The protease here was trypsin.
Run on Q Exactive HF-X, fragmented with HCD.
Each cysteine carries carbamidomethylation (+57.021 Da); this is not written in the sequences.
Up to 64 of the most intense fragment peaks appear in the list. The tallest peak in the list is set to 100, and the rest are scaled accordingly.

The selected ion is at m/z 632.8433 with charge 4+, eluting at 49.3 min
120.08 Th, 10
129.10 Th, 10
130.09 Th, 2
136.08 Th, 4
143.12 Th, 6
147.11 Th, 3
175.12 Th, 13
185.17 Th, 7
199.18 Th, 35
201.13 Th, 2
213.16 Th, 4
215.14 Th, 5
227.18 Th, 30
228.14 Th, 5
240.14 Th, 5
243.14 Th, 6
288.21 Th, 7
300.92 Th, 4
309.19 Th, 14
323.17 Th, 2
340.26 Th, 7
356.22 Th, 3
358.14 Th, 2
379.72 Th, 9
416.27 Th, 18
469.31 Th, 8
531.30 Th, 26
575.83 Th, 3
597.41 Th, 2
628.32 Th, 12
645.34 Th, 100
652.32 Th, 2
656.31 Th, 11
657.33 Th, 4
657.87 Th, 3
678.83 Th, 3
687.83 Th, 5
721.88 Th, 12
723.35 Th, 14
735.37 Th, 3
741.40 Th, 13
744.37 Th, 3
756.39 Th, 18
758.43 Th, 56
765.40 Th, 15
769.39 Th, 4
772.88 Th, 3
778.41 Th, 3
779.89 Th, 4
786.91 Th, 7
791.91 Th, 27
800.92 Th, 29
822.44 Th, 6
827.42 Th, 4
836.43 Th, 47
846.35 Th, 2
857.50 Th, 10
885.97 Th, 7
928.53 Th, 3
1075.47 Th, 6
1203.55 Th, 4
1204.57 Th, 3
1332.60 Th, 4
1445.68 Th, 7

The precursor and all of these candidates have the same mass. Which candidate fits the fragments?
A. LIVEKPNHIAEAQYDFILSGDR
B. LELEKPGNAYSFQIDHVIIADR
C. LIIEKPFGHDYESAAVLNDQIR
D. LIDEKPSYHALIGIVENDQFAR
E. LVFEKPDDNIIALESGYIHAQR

C, LIIEKPFGHDYESAAVLNDQIR.

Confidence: 0.99
Peak annotations: 120.08 -> immonium F | 136.08 -> immonium Y | 175.12 -> y1 | 185.17 -> int VL-CO | 199.18 -> a2 | 213.16 -> int VL | 215.14 -> int IE-CO | 227.18 -> b2 | 228.14 -> int LN | 243.14 -> int IE | 288.21 -> y2 | 323.17 -> y5²⁺ | 340.26 -> b3 | 356.22 -> int IIE | 358.14 -> int NDQ | 379.72 -> y6²⁺ | 416.27 -> y3 | 469.31 -> b4 | 531.30 -> y4 | 575.83 -> b10²⁺ | 597.41 -> b5 | 628.32 -> y5-NH3 | 645.34 -> y5 | 721.88 -> b12²⁺ | 741.40 -> y6-NH3 | 756.39 -> b13-H2O²⁺ | 758.43 -> y6 | 765.40 -> b13²⁺ | 791.91 -> b14-H2O²⁺ | 800.92 -> b14²⁺ | 827.42 -> b15-H2O²⁺ | 836.43 -> b15²⁺ | 857.50 -> y7 | 885.97 -> b16²⁺ | 928.53 -> y8